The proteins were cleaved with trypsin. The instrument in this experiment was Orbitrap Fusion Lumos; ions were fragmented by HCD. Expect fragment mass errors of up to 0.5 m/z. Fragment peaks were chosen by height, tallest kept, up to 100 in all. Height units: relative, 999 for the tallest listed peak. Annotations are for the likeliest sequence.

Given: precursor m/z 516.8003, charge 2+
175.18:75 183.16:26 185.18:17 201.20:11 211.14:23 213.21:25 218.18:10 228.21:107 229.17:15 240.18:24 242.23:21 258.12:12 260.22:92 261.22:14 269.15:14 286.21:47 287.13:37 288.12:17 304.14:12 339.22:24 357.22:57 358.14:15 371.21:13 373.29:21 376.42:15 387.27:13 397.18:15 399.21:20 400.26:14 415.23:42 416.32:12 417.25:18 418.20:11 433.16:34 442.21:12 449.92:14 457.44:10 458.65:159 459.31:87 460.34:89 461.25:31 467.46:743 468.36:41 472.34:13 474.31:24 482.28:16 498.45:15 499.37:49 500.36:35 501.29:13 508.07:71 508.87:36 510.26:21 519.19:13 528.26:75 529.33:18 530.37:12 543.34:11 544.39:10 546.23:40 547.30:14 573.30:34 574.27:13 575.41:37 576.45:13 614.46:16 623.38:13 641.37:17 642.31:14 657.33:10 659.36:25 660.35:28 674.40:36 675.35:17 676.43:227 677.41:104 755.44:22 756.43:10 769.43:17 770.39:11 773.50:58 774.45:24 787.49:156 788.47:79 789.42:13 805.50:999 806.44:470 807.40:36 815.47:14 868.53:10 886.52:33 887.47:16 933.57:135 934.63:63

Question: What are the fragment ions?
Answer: y2 = 260.22 | y3 = 373.29 | y4 = 460.34 | y5 = 575.41 | y6 = 676.43 | y7 = 805.50 | y8 = 933.57 | y8^2 = 467.46 | b2 = 228.21 | b3 = 357.22 | b5 = 573.30 | b6 = 660.35 | b7 = 773.50 | b8 = 886.52 | y2-18 = 242.23 | y6-17 = 659.36 | y7-18 = 787.49 | b2-17 = 211.14 | b3-18 = 339.22 | b7-18 = 755.44 | b3 M+1 = 358.14 | y4 M+1 = 461.25 | b5 M+1 = 574.27 | y5 M+1 = 576.45 | y6 M+1 = 677.41 | b7 M+1 = 774.45 | y7 M+1 = 806.44 | b8 M+1 = 887.47 | y8 M+1 = 934.63

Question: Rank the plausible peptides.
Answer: VKETDSILK (99%)

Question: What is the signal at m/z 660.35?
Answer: m/z 660.35 is labelled b6, which refers to the first 6 residues (VKETDS), charge 1+.

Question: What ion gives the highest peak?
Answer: m/z 805.50 is assigned as y7, that is, the last 7 residues (ETDSILK), charge 1+.